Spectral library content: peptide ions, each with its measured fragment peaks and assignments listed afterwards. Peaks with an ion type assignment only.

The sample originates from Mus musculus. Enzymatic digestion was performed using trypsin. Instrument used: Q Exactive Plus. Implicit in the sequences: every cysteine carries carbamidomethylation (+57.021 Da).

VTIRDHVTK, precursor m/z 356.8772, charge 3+
74.061	12	y1^2+
84.081	100	imm(K-NH3)
86.097	89	imm(L/I)
101.107	8	imm(K)
110.072	45	imm(H)
112.087	12	imm(R-NH3)
129.102	87	y1-H2O
130.086	37	y1-NH3
147.113	75	y1
173.128	14	a2
201.123	14	b2
230.149	8	y2-H2O
248.160	28	y2
484.290	8	y4
485.275	30	y8^2+
694.399	13	a6
722.392	17	b6
Estimated confidence: confident, 99%

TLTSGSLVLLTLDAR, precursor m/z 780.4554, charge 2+
159.076	4	internal DA-CO
173.128	11	internal SL-CO
175.119	26	y1
187.071	7	internal DA
187.144	100	a2
197.128	9	b2-H2O
199.180	5	internal LL-CO
201.123	19	internal SL
213.159	5	internal LV
215.139	56	b2
227.175	10	internal LL
229.117	7	internal LD
246.156	64	y2
298.175	8	b3-H2O
300.155	11	internal LDA
316.185	12	b3
361.185	10	y3
474.267	9	y4
529.260	9	b6-H2O
575.313	31	y5
642.339	9	b7-H2O
688.400	43	y6
741.414	8	b8-H2O
801.481	75	y7
900.549	67	y8
1013.638	23	y9
1100.673	20	y10
1157.692	31	y11
1244.722	43	y12
1345.768	58	y13
Estimated confidence: confident, 99%

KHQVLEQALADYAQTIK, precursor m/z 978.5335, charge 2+
136.076	33	imm(Y)
147.113	47	y1
228.135	16	internal QV
248.151	13	b2-H2O
249.134	12	b2-NH3
260.196	34	y2
266.125	60	internal HQ
266.160	96	b2
361.245	61	y3
365.192	53	internal HQV
376.208	42	b3-H2O
377.191	17	b3-NH3
394.219	45	b3
472.276	16	y4-NH3
476.264	35	b4-NH3
489.302	37	y4
493.288	41	b4
560.340	51	y5
606.376	29	b5
718.383	12	b6-NH3
723.399	100	y6
735.409	47	b6
838.429	45	y7
863.471	40	b7
909.466	56	y8
934.509	43	b8
970.028	12	prec-NH3^2+
1022.552	61	y9
1047.601	45	b9
1093.587	55	y10
1118.632	35	b10
1204.621	34	y11-NH3
1221.641	19	y11
1222.653	19	y11 M+1
1233.646	46	b11
1332.686	12	y12-H2O
1350.704	70	y12
1396.712	15	b12
1463.773	90	y13
1467.748	36	b13
1562.850	83	y14
1673.875	39	y15-NH3
1690.897	52	y15
Estimated confidence: confident, 99%